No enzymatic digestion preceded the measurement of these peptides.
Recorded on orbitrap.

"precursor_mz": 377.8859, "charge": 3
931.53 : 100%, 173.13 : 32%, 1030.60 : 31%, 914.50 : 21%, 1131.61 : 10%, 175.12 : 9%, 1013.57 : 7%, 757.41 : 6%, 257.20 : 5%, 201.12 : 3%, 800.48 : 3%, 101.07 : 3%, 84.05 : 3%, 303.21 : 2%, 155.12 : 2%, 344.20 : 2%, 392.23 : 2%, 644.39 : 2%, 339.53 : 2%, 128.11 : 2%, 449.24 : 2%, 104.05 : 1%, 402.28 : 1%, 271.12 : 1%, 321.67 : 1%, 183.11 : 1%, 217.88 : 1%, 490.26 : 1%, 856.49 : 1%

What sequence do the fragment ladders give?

Precursor m/z 377.8859, charge 3+, neutral mass 1130.636 Da.

Reading the y ions from the C-terminus, with water plus a proton (19.018) as the start:
y1 175.12: +156.10 = R
y2 303.21: +128.09 = K
y3 402.28: +99.07 = V
y5 644.39: +242.11 = a mass that would fit E + L/I, or N + Q
y6 800.48: +156.09 = R
y7 931.53: +131.05 = M
y8 1030.60: +99.07 = V
Beyond the last y ion, up to the whole peptide (MH+): 101.04 = T

The steps fix TVMR{242.11}VKR, where a mass stands for residues that they leave open.

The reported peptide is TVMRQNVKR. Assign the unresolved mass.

The gap of 242.11 is QN, calculated 242.102.
The whole peptide comes to 1130.634 Da, against 1130.636 measured.

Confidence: confident
Fragment ions:
  175.12 y(1) +R
  303.21 y(2) +K
  402.28 y(3) +V
  644.39 y(5) +QN
  800.48 y(6) +R
  931.53 y(7) +M
  1030.60 y(8) +V
  344.20 y(8)^3
  201.12 b(2) +TV
  392.23 y(6)-NH3^2
  914.50 y(7)-NH3
  1013.57 y(8)-NH3
  183.11 b(2)-H2O
  173.13 a(2)
  84.05 Q-NH3 immonium
  101.07 Q immonium
  104.05 M immonium